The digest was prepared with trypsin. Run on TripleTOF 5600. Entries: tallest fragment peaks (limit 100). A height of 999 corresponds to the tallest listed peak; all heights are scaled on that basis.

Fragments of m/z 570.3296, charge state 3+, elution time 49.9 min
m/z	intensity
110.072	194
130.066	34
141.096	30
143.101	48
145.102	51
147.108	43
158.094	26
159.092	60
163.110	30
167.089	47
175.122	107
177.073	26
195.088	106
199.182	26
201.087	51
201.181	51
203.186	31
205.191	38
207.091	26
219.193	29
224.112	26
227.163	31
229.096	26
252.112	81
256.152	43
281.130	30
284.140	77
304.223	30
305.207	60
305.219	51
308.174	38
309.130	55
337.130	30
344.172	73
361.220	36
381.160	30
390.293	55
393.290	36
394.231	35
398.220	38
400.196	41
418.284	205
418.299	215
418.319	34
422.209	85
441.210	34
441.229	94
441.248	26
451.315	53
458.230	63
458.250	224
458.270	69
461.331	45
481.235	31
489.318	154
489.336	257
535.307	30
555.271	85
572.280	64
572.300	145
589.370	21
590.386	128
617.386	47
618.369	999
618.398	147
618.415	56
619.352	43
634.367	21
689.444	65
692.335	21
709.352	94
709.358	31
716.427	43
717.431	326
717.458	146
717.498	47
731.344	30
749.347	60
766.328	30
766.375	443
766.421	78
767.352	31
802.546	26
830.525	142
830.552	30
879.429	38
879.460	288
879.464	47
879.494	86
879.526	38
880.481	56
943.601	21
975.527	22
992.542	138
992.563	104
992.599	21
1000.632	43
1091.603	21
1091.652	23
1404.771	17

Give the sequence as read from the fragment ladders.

Precursor at m/z 570.3296 and 3+, hence neutral mass 1707.967 Da.

Reading from the C-terminal end, the y series starts at water plus a proton (19.018):
y1 175.122: +156.104 = R
y3 458.250: +283.128 = tentatively P + W, order unknown
y4 572.300: +114.050 = N
y5 709.352: +137.052 = H
y6 766.375: +57.023 = G
y7 879.460: +113.085 = L/I
y8 992.542: +113.082 = L/I
y9 1091.603: +99.061 = V
Delta (MH+ - last y): 617.37 = a gap that this step does not resolve

b series, N-terminal end first, starting from the mass of a proton (1.007):
b1 418.299: +417.292 = L/I with the terminal +304.21
b2 489.336: +71.037 = A
b3 618.369: +129.033 = E
b5 830.525: +212.156 = tentatively L/I + V, order unknown
b6 943.601: +113.076 = L/I
b7 1000.632: +57.031 = G

From these steps alone: [iTRAQ8plex]-LAEVLLGHN[gap 283.128]R. Read L as L or I.

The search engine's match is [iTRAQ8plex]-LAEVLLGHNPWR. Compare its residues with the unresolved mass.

283.128 Da is PW, whose residues add up to 283.132.
The peptide's calculated mass is 1707.973 Da.

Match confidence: 99%
Peak annotations:
618.37 → b3
766.38 → y6
879.46 → y7
489.34 → b2
458.25 → y3
418.30 → b1
110.07 → immonium H
717.46 → b4
572.30 → y4
830.53 → b5
992.54 → y8
590.39 → a3
175.12 → y1
195.09 → internal GH
441.23 → y3-NH3
709.35 → y5
555.27 → y4-NH3
284.14 → internal PW
344.17 → y2-NH3
749.35 → y6-NH3
159.09 → immonium W
309.13 → internal GHN
201.09 → internal AE
461.33 → a2
1000.63 → b7
308.17 → internal LGH
158.09 → y1-NH3
975.53 → y8-NH3
943.60 → b6
692.34 → y5-NH3
1091.60 → y9